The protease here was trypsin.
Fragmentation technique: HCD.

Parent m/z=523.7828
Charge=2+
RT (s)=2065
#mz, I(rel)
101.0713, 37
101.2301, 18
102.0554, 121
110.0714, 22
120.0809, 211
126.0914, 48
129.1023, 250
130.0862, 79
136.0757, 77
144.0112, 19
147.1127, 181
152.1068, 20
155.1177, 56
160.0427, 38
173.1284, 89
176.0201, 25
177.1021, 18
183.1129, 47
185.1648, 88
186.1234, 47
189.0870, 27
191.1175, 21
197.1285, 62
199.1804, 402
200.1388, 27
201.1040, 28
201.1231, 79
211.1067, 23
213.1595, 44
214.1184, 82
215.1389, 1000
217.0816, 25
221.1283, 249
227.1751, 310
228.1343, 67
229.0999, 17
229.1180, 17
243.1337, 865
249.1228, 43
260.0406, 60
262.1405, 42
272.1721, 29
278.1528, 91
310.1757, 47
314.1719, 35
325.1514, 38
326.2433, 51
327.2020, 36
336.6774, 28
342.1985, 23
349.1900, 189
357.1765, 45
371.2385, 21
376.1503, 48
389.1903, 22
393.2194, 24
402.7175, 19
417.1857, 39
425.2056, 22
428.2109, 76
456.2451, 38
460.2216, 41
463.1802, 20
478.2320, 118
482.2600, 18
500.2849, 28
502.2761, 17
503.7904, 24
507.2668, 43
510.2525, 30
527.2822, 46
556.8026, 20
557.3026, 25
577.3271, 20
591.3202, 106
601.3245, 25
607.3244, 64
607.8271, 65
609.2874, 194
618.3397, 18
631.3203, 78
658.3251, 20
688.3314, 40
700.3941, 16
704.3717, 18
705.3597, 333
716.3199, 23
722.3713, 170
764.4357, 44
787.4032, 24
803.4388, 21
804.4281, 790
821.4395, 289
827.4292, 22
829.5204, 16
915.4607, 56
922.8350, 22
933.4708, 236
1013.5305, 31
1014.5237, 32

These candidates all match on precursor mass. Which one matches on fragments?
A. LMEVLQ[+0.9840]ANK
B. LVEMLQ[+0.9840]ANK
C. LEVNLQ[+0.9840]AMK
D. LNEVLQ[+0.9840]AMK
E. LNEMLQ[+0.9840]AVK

The answer is C, LEVNLQ[+0.9840]AMK.

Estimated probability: 99%
Assigned peaks: {"147.11": "y1", "278.15": "y2", "349.19": "y3", "478.23": "y4", "591.32": "y5", "705.36": "y6", "804.43": "y7", "402.72": "y7^2", "933.47": "y8", "243.13": "b2", "342.20": "b3", "456.25": "b4", "129.10": "y1-H2O", "130.09": "y1-NH3", "460.22": "y4-H2O", "688.33": "y6-NH3", "787.40": "y7-NH3", "915.46": "y8-H2O", "215.14": "a2", "186.12": "internal-VN-CO", "200.14": "internal-NL-CO", "201.12": "internal-EV-CO", "211.11": "internal-EV-H2O", "214.12": "internal-VN", "228.13": "internal-NL", "229.12": "internal-EV", "314.17": "internal-LQ[+0.9840]A", "327.20": "internal-VNL", "357.18": "internal-NLQ[+0.9840]", "428.21": "internal-NLQ[+0.9840]A", "102.06": "imm. E"}